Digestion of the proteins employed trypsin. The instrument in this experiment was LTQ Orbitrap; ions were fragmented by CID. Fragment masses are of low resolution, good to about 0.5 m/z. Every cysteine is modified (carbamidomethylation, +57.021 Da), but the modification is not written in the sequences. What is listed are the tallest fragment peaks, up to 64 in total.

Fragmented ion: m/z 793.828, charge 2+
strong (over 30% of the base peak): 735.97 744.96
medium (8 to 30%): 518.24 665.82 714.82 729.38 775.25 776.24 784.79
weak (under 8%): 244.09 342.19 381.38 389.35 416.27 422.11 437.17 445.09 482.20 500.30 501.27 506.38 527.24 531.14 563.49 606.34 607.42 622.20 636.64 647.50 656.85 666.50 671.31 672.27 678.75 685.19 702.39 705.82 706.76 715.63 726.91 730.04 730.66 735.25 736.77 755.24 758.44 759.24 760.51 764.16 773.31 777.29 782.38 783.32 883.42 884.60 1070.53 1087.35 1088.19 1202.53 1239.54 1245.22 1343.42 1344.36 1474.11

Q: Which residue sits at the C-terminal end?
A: The residue is lysine (K).

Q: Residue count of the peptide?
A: Peptide length = 14 residues.

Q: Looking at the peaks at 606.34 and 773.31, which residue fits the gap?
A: A gap of 166.97 fits serine (S) with phosphorylation, residue mass 167.00.

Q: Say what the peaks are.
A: 606.34: y5, 773.31: y6, 1087.35: y9, 714.82: y12²⁺, 758.44: y13²⁺, 1343.42: b12, 755.24: y6-H2O, 665.82: y12-H3PO4²⁺, 705.82: y12-H2O²⁺, 482.20: b5-H2O, 883.42: b9-H3PO4, 744.96: parent-H3PO4²⁺, 784.79: parent-H2O²⁺, 884.60: b9-H3PO4 isotope, 1088.19: y9 isotope, 1344.36: b12 isotope

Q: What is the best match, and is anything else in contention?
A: ASPEDGQES[Phospho]PQHPK (confident, 99%)

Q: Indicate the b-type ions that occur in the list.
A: b12.

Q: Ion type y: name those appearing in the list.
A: y5, y6, y9, y12 and y13.

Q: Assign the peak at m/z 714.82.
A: m/z 714.82 is assigned as y12²⁺, that is, the last 12 residues (PEDGQESPQHPK), charge 2+.